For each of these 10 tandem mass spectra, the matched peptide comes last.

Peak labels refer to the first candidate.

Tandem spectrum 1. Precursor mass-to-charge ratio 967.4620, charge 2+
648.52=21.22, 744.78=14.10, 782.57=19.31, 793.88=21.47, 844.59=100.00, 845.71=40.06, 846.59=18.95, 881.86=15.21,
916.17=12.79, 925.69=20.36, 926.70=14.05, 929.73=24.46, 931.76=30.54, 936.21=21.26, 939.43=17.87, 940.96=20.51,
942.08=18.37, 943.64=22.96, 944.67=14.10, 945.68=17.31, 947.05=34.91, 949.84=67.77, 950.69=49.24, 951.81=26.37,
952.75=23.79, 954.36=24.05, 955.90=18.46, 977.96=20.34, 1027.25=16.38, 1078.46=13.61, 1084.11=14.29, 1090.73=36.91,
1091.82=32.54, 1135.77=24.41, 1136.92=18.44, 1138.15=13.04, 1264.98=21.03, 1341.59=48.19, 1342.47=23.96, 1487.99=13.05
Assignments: 648.52 y6; 844.59 y8; 1135.77 y10; 1090.73 b9; 782.57 b7-NH3; 945.68 b8-NH3; 845.71 y8 M+1; 1136.92 y10 M+1
Peptide: EIEQGLEYQPVGDTEAR - highly likely
Matched intensity: 27%

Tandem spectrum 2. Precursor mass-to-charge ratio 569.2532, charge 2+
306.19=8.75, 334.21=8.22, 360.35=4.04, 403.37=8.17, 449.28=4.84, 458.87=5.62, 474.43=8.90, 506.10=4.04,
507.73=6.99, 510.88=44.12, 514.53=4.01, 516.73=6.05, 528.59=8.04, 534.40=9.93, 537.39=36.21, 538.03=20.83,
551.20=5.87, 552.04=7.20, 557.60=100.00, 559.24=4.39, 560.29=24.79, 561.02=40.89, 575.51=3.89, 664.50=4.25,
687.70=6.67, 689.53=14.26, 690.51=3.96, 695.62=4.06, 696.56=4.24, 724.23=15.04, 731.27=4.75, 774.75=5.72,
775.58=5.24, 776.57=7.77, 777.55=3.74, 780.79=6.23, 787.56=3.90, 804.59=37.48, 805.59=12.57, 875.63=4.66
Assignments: 403.37 y3; 474.43 y4; 575.51 y5; 689.53 y6; 804.59 y7; 334.21 b2; 449.28 b3; 664.50 b5; 787.56 y7-NH3; 306.19 a2; 560.29 prec-H2O++; 690.51 y6 M+1; 805.59 y7 M+1
Peptide: M[Oxidation]WDNTALDR - almost certain
Matched intensity: 28%

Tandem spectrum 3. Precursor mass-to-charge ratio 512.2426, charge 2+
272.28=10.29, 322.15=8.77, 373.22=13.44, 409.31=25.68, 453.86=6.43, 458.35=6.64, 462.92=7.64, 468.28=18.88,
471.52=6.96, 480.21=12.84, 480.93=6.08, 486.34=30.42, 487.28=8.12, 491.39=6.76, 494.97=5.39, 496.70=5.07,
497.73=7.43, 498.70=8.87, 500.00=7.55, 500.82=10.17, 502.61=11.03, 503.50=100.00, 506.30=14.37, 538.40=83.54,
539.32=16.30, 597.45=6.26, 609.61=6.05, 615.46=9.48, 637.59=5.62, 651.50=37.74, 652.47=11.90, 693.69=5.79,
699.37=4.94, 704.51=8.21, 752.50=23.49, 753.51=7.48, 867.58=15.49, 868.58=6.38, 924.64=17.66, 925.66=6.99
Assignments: 322.15 y2; 409.31 y3; 538.40 y4; 637.59 y5; 486.34 b5; 615.46 b6; 468.28 b5-H2O; 597.45 b6-H2O; 272.28 a3; 458.35 a5; 503.50 prec-H2O++; 487.28 b5 M+1; 539.32 y4 M+1
Peptide: LGESVESM[Oxidation]R - highly likely
Matched intensity: 54%

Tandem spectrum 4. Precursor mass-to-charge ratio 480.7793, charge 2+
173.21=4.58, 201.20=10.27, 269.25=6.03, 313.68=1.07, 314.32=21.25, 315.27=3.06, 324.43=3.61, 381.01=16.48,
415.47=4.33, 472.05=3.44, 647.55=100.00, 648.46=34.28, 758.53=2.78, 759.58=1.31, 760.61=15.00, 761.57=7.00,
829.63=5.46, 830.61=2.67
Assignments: 647.55 y5; 324.43 y5++; 760.61 y6; 381.01 y6++; 201.20 b2; 314.32 b3; 173.21 a2; 758.53 a7; 472.05 prec-H2O++; 648.46 y5 M+1; 761.57 y6 M+1
Peptide: SLIPDLFR - highly likely
Matched intensity: 90%

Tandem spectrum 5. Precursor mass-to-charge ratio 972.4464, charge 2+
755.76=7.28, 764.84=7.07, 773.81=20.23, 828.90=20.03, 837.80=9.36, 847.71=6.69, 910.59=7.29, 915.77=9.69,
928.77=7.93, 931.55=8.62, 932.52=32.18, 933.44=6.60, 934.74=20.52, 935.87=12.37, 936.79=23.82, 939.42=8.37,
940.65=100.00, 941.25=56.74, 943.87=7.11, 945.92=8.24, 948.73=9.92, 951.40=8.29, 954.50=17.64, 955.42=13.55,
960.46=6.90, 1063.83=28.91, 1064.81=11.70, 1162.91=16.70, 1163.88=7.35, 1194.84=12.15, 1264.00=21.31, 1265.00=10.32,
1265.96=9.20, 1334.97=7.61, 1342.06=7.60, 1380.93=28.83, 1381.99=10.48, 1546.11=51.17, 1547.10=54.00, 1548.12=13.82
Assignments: 755.76 y13++; 948.73 b8; 1194.84 b10; 931.55 b8-NH3; 1380.93 y12 or b12
Peptide: GFDDEIRDFVADQM[Oxidation]AAK - highly likely
Matched intensity: 9%

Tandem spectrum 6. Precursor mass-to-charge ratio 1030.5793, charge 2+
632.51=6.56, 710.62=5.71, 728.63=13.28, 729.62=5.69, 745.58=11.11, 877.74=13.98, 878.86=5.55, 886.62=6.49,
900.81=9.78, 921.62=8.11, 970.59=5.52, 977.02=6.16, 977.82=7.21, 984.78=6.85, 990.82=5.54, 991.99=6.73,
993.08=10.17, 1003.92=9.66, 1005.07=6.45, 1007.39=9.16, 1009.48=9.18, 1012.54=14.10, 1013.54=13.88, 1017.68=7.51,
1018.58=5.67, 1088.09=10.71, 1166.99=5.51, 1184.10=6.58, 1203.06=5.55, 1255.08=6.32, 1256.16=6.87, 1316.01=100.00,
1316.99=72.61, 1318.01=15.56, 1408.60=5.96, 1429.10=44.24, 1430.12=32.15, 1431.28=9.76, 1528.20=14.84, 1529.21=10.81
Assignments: 877.74 y8; 990.82 y9; 1316.01 y12; 1429.10 y13; 1528.20 y14; 632.51 b6; 745.58 b7; 1184.10 b11; 1255.08 b12; 728.63 b7-NH3; 1166.99 b11-NH3; 729.62 b7-NH3 M+1; 878.86 y8 M+1; 1316.99 y12 M+1; 1430.12 y13 M+1; 1529.21 y14 M+1
Peptide: FSNALVLPDLIAQYIGVAR - highly likely
Matched intensity: 64%

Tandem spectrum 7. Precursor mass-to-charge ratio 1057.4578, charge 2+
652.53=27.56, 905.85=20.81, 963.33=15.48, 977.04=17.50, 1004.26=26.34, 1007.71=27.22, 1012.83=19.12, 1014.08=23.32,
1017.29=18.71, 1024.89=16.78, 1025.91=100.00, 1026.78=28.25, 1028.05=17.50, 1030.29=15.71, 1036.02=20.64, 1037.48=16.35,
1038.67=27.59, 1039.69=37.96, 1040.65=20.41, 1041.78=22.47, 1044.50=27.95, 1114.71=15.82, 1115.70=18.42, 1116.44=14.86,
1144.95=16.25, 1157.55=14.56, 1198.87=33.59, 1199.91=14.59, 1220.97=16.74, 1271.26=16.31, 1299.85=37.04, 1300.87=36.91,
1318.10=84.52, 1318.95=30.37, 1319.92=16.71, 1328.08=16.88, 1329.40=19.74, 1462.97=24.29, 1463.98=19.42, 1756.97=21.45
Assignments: 1198.87 y11; 1299.85 y12; 1462.97 y13; 905.85 y16++; 963.33 y17++; 652.53 b5; 1114.71 b9-H2O; 1199.91 y11 M+1; 1300.87 y12 M+1; 1463.98 y13 M+1
Peptide: [Acetyl]-M[Oxidation]DSFLYTSESVNEGHPDK - highly likely
Matched intensity: 24%

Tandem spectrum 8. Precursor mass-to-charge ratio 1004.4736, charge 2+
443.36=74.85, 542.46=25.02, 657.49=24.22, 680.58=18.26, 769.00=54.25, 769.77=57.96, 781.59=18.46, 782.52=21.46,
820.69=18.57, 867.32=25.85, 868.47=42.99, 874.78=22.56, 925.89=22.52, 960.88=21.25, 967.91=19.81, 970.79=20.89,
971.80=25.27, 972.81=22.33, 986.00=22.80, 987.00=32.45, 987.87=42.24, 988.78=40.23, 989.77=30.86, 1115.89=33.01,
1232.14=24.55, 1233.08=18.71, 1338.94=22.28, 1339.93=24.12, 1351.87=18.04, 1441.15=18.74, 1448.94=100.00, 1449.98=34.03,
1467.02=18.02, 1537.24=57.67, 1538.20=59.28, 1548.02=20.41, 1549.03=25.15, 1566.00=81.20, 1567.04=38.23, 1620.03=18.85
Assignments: 443.36 y4; 820.69 y7; 1448.94 y13; 1620.03 y15; 867.32 y16++; 1566.00 b15; 542.46 y5 or b6-H2O; 657.49 y6 or b7; 1351.87 y12 or b13; 1449.98 y13 M+1; 1567.04 b15 M+1
Peptide: GFAIGNPSTDDLYDVPGNR - almost certain
Matched intensity: 35%

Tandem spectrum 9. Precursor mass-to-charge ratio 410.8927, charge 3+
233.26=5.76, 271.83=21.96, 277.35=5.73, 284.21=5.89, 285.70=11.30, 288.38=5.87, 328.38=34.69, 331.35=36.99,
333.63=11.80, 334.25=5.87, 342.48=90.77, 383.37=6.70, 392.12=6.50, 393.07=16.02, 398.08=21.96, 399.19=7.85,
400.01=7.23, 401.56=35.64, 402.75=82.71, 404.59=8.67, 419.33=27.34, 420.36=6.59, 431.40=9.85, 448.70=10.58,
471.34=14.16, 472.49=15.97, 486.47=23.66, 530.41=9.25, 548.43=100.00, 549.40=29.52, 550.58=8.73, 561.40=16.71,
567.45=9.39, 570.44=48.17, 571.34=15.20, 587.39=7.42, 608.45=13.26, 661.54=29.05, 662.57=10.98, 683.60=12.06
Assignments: 288.38 y2; 419.33 y3; 548.43 y4; 661.54 y5; 331.35 y5++; 471.34 b4; 570.44 b5; 285.70 b5++; 683.60 b6; 342.48 b6++; 472.49 b8++; 530.41 y4-H2O; 420.36 y3 M+1; 549.40 y4 M+1; 571.34 b5 M+1; 662.57 y5 M+1
Peptide: ARDQVLEMIR - almost certain
Matched intensity: 55%

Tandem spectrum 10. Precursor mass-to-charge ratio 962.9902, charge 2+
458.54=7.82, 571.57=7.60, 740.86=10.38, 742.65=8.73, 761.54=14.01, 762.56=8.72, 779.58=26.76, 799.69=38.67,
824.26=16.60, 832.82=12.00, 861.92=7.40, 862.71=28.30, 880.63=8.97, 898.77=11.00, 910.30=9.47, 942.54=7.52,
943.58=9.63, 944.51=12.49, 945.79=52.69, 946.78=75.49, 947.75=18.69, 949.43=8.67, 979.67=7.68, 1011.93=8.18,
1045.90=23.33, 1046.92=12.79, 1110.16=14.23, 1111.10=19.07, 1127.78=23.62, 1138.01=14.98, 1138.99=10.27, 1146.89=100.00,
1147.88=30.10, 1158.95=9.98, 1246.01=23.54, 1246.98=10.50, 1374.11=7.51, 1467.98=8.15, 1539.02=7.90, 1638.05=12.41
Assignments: 458.54 y4; 571.57 y5; 832.82 y7; 946.78 y8; 1045.90 y9; 1146.89 y10; 1246.01 y11; 1374.11 y12; 824.26 y15++; 779.58 b7; 880.63 b8; 979.67 b9; 1467.98 b13; 1539.02 b14; 1638.05 b15; 761.54 b7-H2O; 947.75 y8 M+1; 1046.92 y9 M+1; 1147.88 y10 M+1; 1246.98 y11 M+1
Peptide: DYTGDQVTVNNFLAVLR - almost certain
Matched intensity: 58%

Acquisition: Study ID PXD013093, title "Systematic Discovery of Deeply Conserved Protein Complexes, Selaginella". This one is from Selaginella moellendorffii. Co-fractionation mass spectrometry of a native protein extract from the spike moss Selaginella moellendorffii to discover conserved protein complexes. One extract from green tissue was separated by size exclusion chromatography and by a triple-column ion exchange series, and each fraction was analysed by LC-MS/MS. The proteins had been digested by trypsin. Measurements were performed with Orbitrap Fusion Lumos as the instrument. MS2 resolution: low (0.5 m/z tolerance).